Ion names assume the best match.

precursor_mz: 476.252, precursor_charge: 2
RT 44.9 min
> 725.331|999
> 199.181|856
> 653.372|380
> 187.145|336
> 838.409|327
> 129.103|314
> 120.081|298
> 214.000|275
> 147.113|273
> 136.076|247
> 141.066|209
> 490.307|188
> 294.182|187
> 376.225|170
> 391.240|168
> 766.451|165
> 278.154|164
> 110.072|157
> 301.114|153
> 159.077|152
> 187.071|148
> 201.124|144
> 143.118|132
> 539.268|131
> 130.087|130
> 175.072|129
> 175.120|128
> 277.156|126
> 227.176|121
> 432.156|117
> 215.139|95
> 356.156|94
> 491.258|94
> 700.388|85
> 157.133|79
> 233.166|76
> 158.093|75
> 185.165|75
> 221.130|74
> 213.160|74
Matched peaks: {"imm(F)": 120.081, "y1-H2O": 129.103, "y1-NH3": 130.087, "y1": 147.113, "a2": 199.181, "b2": 227.176, "y2-NH3": 277.156, "y2": 294.182, "int GEN": 301.114, "int GENM": 432.156, "y4": 539.268, "y6": 725.331, "y7": 838.409}
Leading candidate: IIGENMFK
Conf.: 99%
Alternatives: -
Chemical formula: C43H70N10O12S
Intensity explained: 50%
Backbone bonds with an ion: 5 of 7
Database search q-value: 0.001
Protein match: Neutral ceramidase (asah2, Q5W7F1)
Protein positions: 357-364
Taxon: Danio rerio
Measured neutral mass: 950.489 Da
Order taken from the database: G3-E4, N5-M6
Probably co-isolated: ADIYVIMK, charge 2, m/z 476.76; its peaks: b2 187.071, y2 278.154, y3 391.240, y4 490.307, y5 653.372, y6 766.451

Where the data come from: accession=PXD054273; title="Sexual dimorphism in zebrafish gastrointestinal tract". Organism(s): Danio rerio. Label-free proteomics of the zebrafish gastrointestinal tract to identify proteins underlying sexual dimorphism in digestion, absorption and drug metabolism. The sample: material: gastrointestinal tract. Protease for the digest: trypsin. Mass spectrometer: Q Exactive HF. Fragmentation method: HCD.